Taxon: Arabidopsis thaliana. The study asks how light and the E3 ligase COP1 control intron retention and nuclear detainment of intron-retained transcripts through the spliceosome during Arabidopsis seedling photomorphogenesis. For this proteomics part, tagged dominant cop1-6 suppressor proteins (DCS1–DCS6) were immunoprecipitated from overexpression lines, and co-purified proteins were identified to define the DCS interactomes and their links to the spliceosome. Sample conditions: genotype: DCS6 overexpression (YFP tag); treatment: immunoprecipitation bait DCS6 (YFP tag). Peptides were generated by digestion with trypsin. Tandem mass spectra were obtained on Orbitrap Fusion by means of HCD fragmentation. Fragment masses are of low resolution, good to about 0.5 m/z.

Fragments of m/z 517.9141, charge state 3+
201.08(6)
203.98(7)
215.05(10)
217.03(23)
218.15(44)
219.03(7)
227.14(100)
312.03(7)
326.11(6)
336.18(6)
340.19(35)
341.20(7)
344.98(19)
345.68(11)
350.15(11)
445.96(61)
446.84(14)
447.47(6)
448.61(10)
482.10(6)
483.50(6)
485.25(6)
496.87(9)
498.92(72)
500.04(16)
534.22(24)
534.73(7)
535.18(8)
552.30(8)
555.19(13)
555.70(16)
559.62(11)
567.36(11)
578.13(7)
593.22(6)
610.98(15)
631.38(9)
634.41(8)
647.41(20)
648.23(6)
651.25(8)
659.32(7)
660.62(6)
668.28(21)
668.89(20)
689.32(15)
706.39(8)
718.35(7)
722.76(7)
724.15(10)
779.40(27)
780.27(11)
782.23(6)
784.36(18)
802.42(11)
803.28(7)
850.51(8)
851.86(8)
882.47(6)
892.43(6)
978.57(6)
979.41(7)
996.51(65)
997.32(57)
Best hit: DTPEIPDHLSNDAK 0.99
Modifications: none; Molecular formula: C65H102N18O26; Precursor mass error: -0.5 ppm; Backbone bonds with an ion: 7 of 13; Neutral mass: 1550.720 Da
Peak annotations: y2-NH3 201.08 | b2 217.03 | y2 218.15 | y12^3+ 445.96 | y9^2+ 498.92 | y5 534.22 | y10^2+ 555.70 | y6 647.41 | y6 13C 648.23 | y12^2+ or b12^2+ 668.28 | y7 784.36 | y9-NH3 979.41 | y9 996.51